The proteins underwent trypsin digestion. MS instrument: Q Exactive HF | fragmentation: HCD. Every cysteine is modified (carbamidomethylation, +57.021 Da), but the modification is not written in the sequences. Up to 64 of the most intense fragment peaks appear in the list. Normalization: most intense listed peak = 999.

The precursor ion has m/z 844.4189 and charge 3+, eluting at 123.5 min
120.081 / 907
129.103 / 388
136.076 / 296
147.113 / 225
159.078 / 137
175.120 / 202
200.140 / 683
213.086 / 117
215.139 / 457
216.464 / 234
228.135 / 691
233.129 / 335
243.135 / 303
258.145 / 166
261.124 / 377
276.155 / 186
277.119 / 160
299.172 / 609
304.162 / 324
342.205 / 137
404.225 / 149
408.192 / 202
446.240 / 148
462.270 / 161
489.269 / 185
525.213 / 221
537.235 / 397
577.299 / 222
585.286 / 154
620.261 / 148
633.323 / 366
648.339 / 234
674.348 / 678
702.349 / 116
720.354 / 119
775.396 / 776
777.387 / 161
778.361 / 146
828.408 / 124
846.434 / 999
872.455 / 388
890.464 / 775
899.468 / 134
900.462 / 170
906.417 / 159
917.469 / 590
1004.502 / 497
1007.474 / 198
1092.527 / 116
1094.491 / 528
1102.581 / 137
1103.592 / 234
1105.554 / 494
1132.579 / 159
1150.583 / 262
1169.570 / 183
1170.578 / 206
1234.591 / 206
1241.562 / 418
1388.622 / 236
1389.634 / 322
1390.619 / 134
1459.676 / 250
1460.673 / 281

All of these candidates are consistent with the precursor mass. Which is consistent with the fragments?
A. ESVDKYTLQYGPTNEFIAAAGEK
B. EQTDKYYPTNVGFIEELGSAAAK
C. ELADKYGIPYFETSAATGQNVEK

ELADKYGIPYFETSAATGQNVEK, choice C.

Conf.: 99%
Ion assignments: y_8 846.434 | Imm-F 120.081 | y_7 775.396 | b_8 890.464 | y_6 674.348 | y_9 917.469 | y_10 1004.502 | y_11 1105.554 | a_2 215.139 | internal PYFE 537.235 | b_8-H2O 872.455 | y_1-H2O 129.103 | internal PY 261.124 | internal PY-CO 233.129 | b_2 243.135 | Imm-Y 136.076 | b_10 1150.583 | y_1 147.113 | y_12 1234.591 | internal PYF 408.192 | y_2 276.155 | y_4 489.269 | y_2-H2O 258.145 | b_7 777.387 | internal KYGI 462.270 | internal FE 277.119 | b_10-H2O 1132.579 | internal SA 159.078 | y_9-H2O 899.468 | b_6 720.354 | b_6-H2O 702.349
Likely co-fragmented peptide: NIAFFSTNCVEGTAR, charge 2, m/z 843.90; its peaks: y_1 175.120 | b_2 228.135 | b_3 299.172 | y_4 404.225 | b_4 446.240 | y_8 906.417 | y_10 1094.491 | y_11 1241.562 | y_12 1388.622 | y_13 1459.676